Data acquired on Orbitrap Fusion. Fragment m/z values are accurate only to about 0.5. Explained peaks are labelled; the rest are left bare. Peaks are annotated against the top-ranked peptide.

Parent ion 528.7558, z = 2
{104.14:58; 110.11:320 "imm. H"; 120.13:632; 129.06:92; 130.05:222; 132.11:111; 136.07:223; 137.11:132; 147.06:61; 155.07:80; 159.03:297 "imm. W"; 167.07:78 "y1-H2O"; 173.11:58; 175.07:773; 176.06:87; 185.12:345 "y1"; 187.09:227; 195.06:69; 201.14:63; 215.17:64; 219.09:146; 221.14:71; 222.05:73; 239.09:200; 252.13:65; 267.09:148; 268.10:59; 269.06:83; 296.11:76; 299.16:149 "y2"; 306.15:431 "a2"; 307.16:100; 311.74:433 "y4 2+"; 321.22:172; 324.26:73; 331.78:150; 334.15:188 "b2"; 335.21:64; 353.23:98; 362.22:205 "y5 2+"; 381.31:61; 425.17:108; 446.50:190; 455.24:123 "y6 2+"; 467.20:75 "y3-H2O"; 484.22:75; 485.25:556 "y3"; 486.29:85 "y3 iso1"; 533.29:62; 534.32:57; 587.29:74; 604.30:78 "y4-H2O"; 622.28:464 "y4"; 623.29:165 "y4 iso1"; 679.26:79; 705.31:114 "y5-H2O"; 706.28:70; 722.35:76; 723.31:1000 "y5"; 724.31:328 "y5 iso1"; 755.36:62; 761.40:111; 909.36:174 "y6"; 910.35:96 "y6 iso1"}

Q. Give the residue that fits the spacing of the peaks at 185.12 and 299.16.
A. The gap is 114.04, which matches asparagine (N), residue mass 114.04.

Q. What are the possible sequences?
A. FWTHWNR[Label:13C(6)15N(4)]
Confidence in the match: firm, 99%
Alternatives: nothing close

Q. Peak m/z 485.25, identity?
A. mz=485.25; ion=y3; description=the last 3 residues (WNR), charge 1+

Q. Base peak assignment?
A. What appears at m/z 723.31 is y5, namely the last 5 residues (THWNR), charge 1+.